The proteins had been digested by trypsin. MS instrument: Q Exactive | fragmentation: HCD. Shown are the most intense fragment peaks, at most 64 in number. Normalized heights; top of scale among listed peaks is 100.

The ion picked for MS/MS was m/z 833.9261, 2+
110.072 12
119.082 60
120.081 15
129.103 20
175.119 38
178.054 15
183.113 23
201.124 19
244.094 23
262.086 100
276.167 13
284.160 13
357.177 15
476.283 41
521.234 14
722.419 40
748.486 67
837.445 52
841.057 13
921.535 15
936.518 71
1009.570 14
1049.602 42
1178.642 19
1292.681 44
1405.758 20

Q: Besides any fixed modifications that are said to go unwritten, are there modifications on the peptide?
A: Yes. To report: carbamidomethylation on C2.

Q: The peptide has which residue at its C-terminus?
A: Arginine, symbol R.

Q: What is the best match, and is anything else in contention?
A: TC[+57.0215]LNELVDFVTVTR - 99%

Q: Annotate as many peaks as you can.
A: 120.081 Imm-F | 175.119 y1 | 183.113 int VT-H2O | 201.124 int VT | 244.094 int NE | 262.086 b2 | 276.167 y2 | 357.177 int LNE | 476.283 y4 | 722.419 y6 | 837.445 y7 | 936.518 y8 | 1049.602 y9 | 1178.642 y10 | 1292.681 y11 | 1405.758 y12

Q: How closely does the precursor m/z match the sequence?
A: With a calculated m/z of 833.9271, the error comes to -1.2 ppm.

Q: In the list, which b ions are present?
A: b2.

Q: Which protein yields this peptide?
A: Serine/threonine protein phosphatase 2A regulatory subunit (A0A1I8G022), residues 120 to 133; number of other genes with the same peptide: 9.

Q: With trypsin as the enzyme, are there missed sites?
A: Zero.